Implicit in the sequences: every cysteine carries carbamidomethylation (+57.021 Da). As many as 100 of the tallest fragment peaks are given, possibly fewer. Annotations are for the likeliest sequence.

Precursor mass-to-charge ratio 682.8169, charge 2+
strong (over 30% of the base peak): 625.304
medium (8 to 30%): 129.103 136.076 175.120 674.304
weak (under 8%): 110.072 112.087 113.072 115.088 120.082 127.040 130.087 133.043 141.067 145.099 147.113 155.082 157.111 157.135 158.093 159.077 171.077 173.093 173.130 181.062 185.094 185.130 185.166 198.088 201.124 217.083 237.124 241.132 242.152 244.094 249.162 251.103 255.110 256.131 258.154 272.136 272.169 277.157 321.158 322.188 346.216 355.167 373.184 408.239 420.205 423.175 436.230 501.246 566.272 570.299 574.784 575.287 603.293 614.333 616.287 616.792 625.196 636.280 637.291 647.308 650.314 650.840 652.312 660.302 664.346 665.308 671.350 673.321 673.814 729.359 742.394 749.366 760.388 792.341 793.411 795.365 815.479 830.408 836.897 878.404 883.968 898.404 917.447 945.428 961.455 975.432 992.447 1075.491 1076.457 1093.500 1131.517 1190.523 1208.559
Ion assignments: 112.087 [R-NH3 immonium] | 120.082 [F immonium] | 157.111 [y1-H2O] | 158.093 [y1-NH3] | 175.120 [y1] | 217.083 [int(ES)] | 244.094 [int(QD)] | 255.110 [b2-NH3] | 272.136 [b2] | 355.167 [b3-H2O] | 373.184 [b3] | 501.246 [b4] | 616.287 [y10-H2O++] | 616.792 [y10-NH3++] | 625.304 [y10++] | 673.814 [precursor-H2O++] | 674.304 [precursor-NH3++] | 749.366 [y6] | 975.432 [y8-NH3] | 992.447 [y8] | 1075.491 [y9-H2O] | 1076.457 [b9] | 1093.500 [y9] | 1190.523 [b10]
Suggested sequence: DRTQDFPESNR
Match probability: 0.95
PTMs: none | Molecular formula: C55H85N19O22 | Mass error: +5.6 ppm | Cleavages seen: 7 of 10 | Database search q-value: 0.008 | From protein: Fidgetin-like protein 1 (FIGNL1, Q6PIW4) | Location: 171-181 | Organism: Homo sapiens

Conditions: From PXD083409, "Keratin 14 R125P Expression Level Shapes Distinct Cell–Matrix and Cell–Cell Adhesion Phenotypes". The biological material was derived from Homo sapiens. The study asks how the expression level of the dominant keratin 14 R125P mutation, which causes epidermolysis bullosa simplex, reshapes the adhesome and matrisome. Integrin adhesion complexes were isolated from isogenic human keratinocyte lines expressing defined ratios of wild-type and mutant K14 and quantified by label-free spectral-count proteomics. Experimental condition: material: integrin adhesion complexes from keratinocytes; time: 72 h culture; extract: DTBP-crosslinked integrin adhesion complex isolation, in-gel trypsin digestion. Enzymatic digestion was performed using trypsin. Acquisition was done on Q Exactive HF.